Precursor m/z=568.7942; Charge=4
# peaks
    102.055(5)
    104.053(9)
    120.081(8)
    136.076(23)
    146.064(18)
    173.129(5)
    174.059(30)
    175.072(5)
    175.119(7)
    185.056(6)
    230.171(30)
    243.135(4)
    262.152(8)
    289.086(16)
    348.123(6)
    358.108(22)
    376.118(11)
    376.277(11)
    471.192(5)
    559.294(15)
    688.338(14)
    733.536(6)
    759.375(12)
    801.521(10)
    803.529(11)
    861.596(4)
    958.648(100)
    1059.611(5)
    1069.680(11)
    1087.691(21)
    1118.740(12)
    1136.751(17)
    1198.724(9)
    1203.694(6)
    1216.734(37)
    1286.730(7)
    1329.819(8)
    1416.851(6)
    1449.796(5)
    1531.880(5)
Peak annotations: 175.119 (y(1)); 262.152 (y(2)); 1203.694 (y(8)); 559.294 (b(3)); 688.338 (b(4)); 759.375 (b(5)); 1286.730 (y(9)-CH4SO); 1449.796 (y(10)-CH4SO); 102.055 (imm E); 104.053 (imm M); 136.076 (imm Y); 230.171 (tag ion)
Call: [TMT6plex]-DVDEAYM[Oxidation]NK[TMT6plex]VELESR (probable)
Chemical formula: C91[13C]8H160N22[15N]2O34S
Calculated monoisotopic mass: 2271.1459 Da
Error: +0.8 ppm
Share of listed intensity explained: 26%
Bond coverage: 6 of 14
From protein: Keratin, type II cytoskeletal 8 (KRT8, P05787)
Residues: 199-213
Taxon: Homo sapiens

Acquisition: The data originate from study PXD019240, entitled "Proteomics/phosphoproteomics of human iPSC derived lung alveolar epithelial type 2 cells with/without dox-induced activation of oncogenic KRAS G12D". Biological source: Homo sapiens. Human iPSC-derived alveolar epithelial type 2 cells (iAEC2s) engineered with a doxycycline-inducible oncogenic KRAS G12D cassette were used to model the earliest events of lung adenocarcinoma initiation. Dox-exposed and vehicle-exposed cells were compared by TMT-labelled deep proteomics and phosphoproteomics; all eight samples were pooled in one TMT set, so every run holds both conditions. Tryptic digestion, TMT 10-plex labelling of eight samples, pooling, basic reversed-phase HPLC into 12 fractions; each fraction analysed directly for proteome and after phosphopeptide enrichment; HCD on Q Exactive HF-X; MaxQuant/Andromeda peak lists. The sample: strain: iPSC line with NKX2-1 GFP and SFTPC tdTomato reporters; material: iPSC-derived alveolar epithelial type 2 cells; genotype: doxycycline-inducible KRAS G12D in AAVS1; extract: whole proteome; tmt mix: doxycycline vs vehicle. Peptides were produced with trypsin as the protease. For these measurements the instrument was Q Exactive HF-X. Charge deconvolution was applied to those fragments whose charge was readable.